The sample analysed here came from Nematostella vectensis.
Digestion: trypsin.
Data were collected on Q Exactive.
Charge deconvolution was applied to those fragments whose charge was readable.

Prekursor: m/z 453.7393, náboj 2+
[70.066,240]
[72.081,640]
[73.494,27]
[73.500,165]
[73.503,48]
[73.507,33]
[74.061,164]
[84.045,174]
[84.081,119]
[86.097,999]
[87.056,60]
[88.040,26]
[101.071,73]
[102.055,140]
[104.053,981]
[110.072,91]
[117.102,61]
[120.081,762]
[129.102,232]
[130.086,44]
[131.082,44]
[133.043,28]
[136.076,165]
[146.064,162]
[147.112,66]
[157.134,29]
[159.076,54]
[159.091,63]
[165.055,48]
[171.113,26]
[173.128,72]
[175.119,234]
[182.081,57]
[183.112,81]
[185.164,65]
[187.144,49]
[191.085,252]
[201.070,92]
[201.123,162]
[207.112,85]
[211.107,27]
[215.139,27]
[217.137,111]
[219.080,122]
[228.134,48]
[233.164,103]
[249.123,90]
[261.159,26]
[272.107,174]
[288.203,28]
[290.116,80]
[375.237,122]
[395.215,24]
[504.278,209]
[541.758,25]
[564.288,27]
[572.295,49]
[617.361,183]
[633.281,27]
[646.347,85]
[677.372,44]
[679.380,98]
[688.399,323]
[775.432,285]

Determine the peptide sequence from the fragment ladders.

From precursor m/z 453.7393 and charge 2+, the neutral mass comes to 905.464 Da.

Take water plus a proton (19.018) as the start and read the y series from the C-terminus:
y1 175.119: +156.101 = R
y2 288.203: +113.084 = L/I
y3 375.237: +87.034 = S
y4 504.278: +129.041 = E
y5 617.361: +113.083 = L/I
y6 688.399: +71.038 = A
y7 775.432: +87.033 = S
Step from the last y ion to MH+: 131.04 = M

The b ions, taken from the N-terminus, build up from a proton (1.007):
b2 219.080: +218.073 = maybe A + M(+15.99), or M + S; order not shown
b3 290.116: +71.036 = A

Match = MSALESIR, mass (calc.) = 905.464 Da. Caveat: nothing in these steps tells L from I.

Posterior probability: 99%
Ion assignments:
imm E-H2O	84.045
imm L/I	86.097
imm E	102.055
imm M	104.053
internal-SA-CO	131.082
internal-SA	159.076
internal-SI-CO	173.128
y1+	175.119
internal-SI-H2O	183.112
a2+	191.085
b2-H2O+	201.070
internal-SI	201.123
b2+	219.080
b3-H2O+	272.107
y2+	288.203
b3+	290.116
y3+	375.237
y4+	504.278
y5+	617.361
y6+	688.399
y7+	775.432